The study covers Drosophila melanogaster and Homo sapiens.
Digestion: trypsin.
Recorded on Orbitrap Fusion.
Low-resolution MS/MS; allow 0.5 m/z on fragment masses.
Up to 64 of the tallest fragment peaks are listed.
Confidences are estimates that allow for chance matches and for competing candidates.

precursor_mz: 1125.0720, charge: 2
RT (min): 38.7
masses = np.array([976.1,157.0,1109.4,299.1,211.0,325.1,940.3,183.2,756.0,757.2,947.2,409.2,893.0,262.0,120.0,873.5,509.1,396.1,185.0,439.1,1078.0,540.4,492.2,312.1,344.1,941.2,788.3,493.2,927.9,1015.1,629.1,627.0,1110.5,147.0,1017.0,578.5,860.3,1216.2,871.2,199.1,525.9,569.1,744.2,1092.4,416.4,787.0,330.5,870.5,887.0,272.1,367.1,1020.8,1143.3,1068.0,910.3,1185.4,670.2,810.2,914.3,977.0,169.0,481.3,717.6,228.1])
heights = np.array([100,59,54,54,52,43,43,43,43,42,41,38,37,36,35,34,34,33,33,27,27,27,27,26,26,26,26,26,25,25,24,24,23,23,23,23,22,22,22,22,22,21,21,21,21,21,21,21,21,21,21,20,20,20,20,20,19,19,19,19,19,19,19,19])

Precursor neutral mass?
2248.129 Da; that is (m/z − 1.00728) times 2.

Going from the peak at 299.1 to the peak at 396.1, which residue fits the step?
A difference of 97.0 is observed; it matches proline (P), residue mass 97.1.

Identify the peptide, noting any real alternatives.
1. AINPLLDDDDQVALSFIFDK: 99%

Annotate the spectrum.
F immonium at 120.0, y(1) at 147.0, a(2) at 157.0, b(2) at 185.0, y(2) at 262.0, b(3) at 299.1, b(4) at 396.1, y(3) at 409.2, a(5) at 481.3, b(5)-NH3 at 492.2, b(5) at 509.1, y(8) at 940.3, y(8) 13C at 941.2, y(17)++ at 976.1

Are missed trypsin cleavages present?
Count: 0.

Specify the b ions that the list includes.
b2, b3, b4 and b5.

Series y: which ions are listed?
y1, y2, y3, y8 and y17.

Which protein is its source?
Transcription initiation factor TFIID subunit 1 (Taf1, P51123, Drosophila melanogaster), residues 1584 to 1603 (not unique: other genes encoding it, 1).